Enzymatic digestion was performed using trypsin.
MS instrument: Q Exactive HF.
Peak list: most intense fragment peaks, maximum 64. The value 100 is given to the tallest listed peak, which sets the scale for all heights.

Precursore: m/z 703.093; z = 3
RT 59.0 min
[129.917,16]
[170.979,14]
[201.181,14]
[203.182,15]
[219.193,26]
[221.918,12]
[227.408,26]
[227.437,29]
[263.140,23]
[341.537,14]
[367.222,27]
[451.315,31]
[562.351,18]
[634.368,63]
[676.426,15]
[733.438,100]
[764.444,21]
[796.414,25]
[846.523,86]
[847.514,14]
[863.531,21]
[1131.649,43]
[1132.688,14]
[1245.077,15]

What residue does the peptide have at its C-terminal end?
Lysine, written K.

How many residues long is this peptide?
It has 14 residues.

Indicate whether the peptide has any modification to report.
Yes. To be listed: an iTRAQ 8-plex tag on the N-terminus and an iTRAQ 8-plex tag on K14.

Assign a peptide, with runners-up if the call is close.
1) (+304.21)-SLEVLVADLVNAQK(+304.21): almost certain, 99%

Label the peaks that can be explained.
{"451.315": "y1", "562.351": "y2-NH3", "634.368": "b3", "733.438": "b4", "764.444": "y4", "846.523": "b5", "863.531": "y5", "1131.649": "b8"}

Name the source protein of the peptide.
E3 ubiquitin-protein ligase XIAP (XIAP, A0A1X9Q272), residues 406 to 419.

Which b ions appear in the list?
b3, b4, b5 and b8.

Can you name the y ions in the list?
y1, y4 and y5.